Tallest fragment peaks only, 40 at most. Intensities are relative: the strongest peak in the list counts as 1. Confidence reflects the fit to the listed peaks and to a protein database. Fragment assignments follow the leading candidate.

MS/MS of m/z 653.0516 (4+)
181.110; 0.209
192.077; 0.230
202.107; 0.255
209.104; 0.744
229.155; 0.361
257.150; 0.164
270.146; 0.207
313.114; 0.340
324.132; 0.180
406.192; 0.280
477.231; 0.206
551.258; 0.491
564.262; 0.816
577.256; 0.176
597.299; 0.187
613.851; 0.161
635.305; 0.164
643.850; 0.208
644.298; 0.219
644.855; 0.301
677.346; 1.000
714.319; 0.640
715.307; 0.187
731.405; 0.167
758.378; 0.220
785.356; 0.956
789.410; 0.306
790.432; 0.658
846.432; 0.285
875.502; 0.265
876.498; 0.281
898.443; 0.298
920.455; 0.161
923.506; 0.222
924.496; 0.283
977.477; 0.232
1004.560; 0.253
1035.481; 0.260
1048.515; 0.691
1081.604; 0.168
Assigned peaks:
181.110  a2
209.104  b2
324.132  b3
406.192  y4
477.231  y5
551.258  b6
564.262  y6
677.346  y7
714.319  b7
785.356  b8
790.432  y8
898.443  b9
First choice: AHDGGIYAISWSPDSTHLLSASGDK and an aluminium ion in place of three protons (+23.958 Da), position not fixed by the fragments - about even, 40%
Precursor neutral mass: 2608.177 Da

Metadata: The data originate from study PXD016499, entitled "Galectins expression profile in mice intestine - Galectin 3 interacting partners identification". Sample from Mus musculus. The sample: strain: C57BL/6; material: jejunum enterocytes. The digesting enzyme was trypsin. Note that fragmentation was by HCD.